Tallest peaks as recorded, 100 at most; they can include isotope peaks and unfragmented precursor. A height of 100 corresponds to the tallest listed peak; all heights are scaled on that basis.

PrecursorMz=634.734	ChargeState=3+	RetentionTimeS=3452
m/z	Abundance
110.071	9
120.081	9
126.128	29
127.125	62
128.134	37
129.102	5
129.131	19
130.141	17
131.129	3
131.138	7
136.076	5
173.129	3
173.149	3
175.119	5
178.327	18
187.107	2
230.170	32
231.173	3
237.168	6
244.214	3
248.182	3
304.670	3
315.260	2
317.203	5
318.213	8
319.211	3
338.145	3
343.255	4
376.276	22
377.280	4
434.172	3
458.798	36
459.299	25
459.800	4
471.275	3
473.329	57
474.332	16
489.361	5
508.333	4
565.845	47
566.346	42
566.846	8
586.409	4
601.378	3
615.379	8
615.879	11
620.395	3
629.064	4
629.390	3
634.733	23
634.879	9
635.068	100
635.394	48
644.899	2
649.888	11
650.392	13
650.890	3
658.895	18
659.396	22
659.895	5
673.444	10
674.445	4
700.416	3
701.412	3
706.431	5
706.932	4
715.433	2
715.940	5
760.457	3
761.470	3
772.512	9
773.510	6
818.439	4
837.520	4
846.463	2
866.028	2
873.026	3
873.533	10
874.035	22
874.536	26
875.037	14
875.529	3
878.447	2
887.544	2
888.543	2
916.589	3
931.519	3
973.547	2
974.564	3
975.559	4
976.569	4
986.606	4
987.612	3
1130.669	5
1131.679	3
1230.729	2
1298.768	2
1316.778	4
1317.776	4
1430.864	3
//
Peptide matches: {"(+229.16)-LK(+229.16)TDVDVSLPK(+229.16)": "99%"}
Mods: a TMT 6/10/11-plex tag on the N-terminus, a TMT 6/10/11-plex tag on K2 and a TMT 6/10/11-plex tag on K11 | Formula: C78[13C]12H155N16[15N]3O24 | Bond coverage: 8 of 10 | Organism: Homo sapiens | Neutral mass: 1901.180 Da
Matched peaks: 376.276 -> y1, 473.329 -> y2, 237.168 -> y2 2+, 586.409 -> y3, 673.444 -> y4, 772.512 -> y5, 887.544 -> y6, 986.606 -> y7, 343.255 -> b1, 916.589 -> b4, 458.798 -> b4 2+, 508.333 -> b5 2+, 1130.669 -> b6, 565.845 -> b6 2+, 615.379 -> b7 2+, 1316.778 -> b8, 658.895 -> b8 2+, 715.433 -> b9 2+, 1298.768 -> b8-H2O, 649.888 -> b8-H2O 2+, 650.392 -> b8-NH3 2+, 706.431 -> b9-H2O 2+, 315.260 -> a1, 629.064 -> parent-NH3 3+, 634.733 -> parent 3+, 187.107 -> int. VS, 230.170 -> tag ion, 126.128 -> tag reporter, 127.125 -> tag reporter, 128.134 -> tag reporter, 129.131 -> tag reporter, 130.141 -> tag reporter, 131.138 -> tag reporter, 231.173 -> tag ion M+1, 377.280 -> y1 M+1, 459.299 -> b4 2+ M+1, 459.800 -> b4 2+ M+2, 474.332 -> y2 M+1, 566.346 -> b6 2+ M+1, 566.846 -> b6 2+ M+2, 615.879 -> b7 2+ M+1, 650.890 -> b8-NH3 2+ M+1, 659.396 -> b8 2+ M+1, 659.895 -> b8 2+ M+2, 674.445 -> y4 M+1, 706.932 -> b9-H2O 2+ M+1, 773.510 -> y5 M+1, 888.543 -> y6 M+1, 987.612 -> y7 M+1, 1131.679 -> b6 M+1, 1317.776 -> b8 M+1

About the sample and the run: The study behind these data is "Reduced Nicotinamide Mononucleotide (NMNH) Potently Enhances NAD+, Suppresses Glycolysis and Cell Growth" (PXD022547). The analysed material came from Homo sapiens. The sample: material: cultured cells. Proteins were digested with trypsin. Mass spectrometer Orbitrap Fusion Lumos, fragmentation HCD.